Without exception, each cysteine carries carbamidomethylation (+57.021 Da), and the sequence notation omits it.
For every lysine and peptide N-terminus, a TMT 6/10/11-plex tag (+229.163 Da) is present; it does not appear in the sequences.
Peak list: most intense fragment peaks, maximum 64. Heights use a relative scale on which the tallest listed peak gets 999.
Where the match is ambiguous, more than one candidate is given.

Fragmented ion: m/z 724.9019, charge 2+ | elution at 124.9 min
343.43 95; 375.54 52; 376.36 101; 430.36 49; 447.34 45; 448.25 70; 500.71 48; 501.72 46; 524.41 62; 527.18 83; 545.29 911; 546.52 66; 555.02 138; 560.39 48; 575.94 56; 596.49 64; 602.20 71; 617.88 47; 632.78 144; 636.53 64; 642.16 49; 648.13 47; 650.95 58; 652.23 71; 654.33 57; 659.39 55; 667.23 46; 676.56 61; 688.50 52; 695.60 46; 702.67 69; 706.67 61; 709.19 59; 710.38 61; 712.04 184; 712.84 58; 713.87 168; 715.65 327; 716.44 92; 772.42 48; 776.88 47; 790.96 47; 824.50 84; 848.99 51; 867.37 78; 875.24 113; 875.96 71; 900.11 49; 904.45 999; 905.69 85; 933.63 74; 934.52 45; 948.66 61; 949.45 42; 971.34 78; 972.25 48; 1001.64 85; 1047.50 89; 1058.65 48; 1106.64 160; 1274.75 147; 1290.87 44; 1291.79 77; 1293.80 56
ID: LSN(deam)GLPFVTDR 0.99
Modified residues: deamidation on N3
Elemental formula: C62[13C]4H106N15[15N]O20
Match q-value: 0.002
Protein match: Epidermal growth factor receptor substrate 15 (PAPYR_9630, A0ABQ8U7U6)
Precursor neutral mass: 1447.789 Da
Order not fixed by the main ion series: G4-V8, T9-D10
Identified fragments:
y8 904.45
b3 545.29
y10 1106.64
b10 1274.75
b1 343.43
y9-18 1001.64
b3-18 527.18
b2 430.36
b8 1058.65

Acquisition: The material is from Paratrimastix pyriformis. Experimental condition: material: cells; tmt channels: differential centrifugation subcellular fractions (LOPIT). Protein digestion was performed with trypsin. How were the spectra acquired? On Orbitrap Fusion, using CID. The fragment scans are low resolution (about ±0.5 m/z).